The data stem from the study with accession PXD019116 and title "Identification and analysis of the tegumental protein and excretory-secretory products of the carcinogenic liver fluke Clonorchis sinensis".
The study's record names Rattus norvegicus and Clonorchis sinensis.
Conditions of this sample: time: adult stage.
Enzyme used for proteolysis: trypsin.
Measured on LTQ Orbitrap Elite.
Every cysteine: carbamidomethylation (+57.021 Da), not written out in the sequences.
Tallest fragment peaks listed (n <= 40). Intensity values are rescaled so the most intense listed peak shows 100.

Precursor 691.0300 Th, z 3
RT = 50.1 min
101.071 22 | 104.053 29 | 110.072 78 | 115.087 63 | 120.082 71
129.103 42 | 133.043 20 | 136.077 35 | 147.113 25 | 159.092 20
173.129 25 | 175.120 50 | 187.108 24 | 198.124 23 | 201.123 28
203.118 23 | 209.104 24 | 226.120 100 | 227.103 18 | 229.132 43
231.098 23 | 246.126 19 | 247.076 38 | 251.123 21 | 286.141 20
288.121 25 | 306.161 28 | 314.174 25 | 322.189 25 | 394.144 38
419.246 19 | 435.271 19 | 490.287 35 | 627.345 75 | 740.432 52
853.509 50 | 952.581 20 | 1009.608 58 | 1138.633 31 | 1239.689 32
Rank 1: GGPQFMDVTEGVLIHAIMR
Confidence: 99%
Also possible: n/a
PTMs: none
Formula: C91H147N25O26S2
Mass error: +14.0 ppm
Bond coverage: 11 of 18
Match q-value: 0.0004
Organism: Clonorchis sinensis
Stretches of unproven order: G1-V8
Fragment ions:
101.071 22 "immonium Q" | 104.053 29 "immonium M" | 110.072 78 "immonium H" | 115.087 63 "none" | 120.082 71 "immonium F"
129.103 42 "none" | 133.043 20 "none" | 136.077 35 "none" | 147.113 25 "none" | 159.092 20 "none"
173.129 25 "internal VT-CO" | 175.120 50 "y1" | 187.108 24 "none" | 198.124 23 "internal PQ-CO" | 201.123 28 "internal VT"
203.118 23 "none" | 209.104 24 "internal HA" | 226.120 100 "internal PQ" | 227.103 18 "none" | 229.132 43 "none"
231.098 23 "internal TE" | 246.126 19 "none" | 247.076 38 "internal MD" | 251.123 21 "none" | 286.141 20 "internal EGV"
288.121 25 "internal TEG" | 306.161 28 "y2" | 314.174 25 "y5++" | 322.189 25 "internal IHA" | 394.144 38 "internal FMD"
419.246 19 "y3" | 435.271 19 "internal LIHA" | 490.287 35 "y4" | 627.345 75 "y5" | 740.432 52 "y6"
853.509 50 "y7" | 952.581 20 "y8" | 1009.608 58 "y9" | 1138.633 31 "y10" | 1239.689 32 "y11"